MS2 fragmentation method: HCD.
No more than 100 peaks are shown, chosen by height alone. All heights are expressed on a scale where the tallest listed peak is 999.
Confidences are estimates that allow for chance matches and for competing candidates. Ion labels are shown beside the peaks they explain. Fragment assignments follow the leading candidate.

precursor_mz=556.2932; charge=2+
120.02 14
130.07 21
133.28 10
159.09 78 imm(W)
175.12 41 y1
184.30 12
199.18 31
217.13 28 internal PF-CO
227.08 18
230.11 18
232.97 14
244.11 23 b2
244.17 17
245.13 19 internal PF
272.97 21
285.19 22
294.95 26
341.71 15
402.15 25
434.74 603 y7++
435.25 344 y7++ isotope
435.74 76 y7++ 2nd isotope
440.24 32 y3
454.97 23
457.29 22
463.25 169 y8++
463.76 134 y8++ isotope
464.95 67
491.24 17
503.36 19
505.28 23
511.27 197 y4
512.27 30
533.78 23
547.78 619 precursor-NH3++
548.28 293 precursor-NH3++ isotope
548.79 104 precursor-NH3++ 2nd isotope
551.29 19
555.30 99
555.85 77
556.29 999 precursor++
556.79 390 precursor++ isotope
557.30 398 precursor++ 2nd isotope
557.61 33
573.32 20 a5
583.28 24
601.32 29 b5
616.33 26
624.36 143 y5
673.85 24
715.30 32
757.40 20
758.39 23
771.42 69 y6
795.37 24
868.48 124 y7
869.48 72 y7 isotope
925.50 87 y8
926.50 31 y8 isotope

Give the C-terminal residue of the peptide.
R = arginine.

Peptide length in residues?
Its length is 9 residues.

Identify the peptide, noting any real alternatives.
WGPFLAQHR [almost certain, 99%]

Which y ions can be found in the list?
y1, y3, y4, y5, y6, y7 and y8.